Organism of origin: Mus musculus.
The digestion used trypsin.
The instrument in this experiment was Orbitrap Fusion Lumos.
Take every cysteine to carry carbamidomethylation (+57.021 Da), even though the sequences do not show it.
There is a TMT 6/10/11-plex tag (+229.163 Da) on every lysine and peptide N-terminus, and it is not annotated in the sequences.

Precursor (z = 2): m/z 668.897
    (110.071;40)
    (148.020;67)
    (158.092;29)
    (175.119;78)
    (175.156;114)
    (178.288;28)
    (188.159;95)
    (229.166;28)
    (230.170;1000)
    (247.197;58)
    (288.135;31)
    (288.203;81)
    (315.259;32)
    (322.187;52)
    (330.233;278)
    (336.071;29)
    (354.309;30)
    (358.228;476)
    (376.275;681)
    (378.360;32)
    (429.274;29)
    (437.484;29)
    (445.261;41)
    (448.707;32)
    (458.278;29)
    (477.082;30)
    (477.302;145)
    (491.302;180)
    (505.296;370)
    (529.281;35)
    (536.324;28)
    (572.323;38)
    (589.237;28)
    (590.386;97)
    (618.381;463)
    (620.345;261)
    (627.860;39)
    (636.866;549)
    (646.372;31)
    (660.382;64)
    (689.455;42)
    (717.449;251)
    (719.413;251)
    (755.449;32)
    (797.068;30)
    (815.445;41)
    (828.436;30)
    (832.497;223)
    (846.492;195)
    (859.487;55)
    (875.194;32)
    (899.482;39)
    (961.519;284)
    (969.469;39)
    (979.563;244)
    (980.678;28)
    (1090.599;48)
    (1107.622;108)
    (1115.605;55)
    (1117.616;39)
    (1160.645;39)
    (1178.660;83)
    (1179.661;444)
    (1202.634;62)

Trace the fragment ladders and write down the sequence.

Neutral mass 1335.779 Da (precursor m/z 668.897, 2+).

y series read C-terminus first; origin at water plus a proton (19.018):
y1 376.275: +357.257 = K(+229.16)
y2 491.302: +115.027 = D
y3 620.345: +129.043 = E
y4 719.413: +99.068 = V
y5 832.497: +113.084 = L/I
y6 979.563: +147.066 = F
Intact peptide (MH+) less the final y ion: 357.22 = Q with the terminal +229.16

Reading the b ions from the N-terminus, with a proton (1.007) as the start:
b1 358.228: +357.221 = Q with the terminal +229.16
b2 505.296: +147.068 = F
b3 618.381: +113.085 = L/I
b4 717.449: +99.068 = V
b5 846.492: +129.043 = E
b6 961.519: +115.027 = D
Beyond the last b ion, up to the whole peptide (MH+, less water): 357.26 = K(+229.16)

Calculated mass 1335.780 Da; matched peptide QFLVEDK. Note that the steps do not separate L from I.

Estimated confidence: very strong
Ion assignments: 230.170 (tag ion), 330.233 (a1), 358.228 (b1), 376.275 (y1), 477.302 (a2), 491.302 (y2), 505.296 (b2), 590.386 (a3), 618.381 (b3), 620.345 (y3), 660.382 (precursor-NH3²⁺), 689.455 (a4), 717.449 (b4), 719.413 (y4), 832.497 (y5), 846.492 (b5), 961.519 (b6), 979.563 (y6)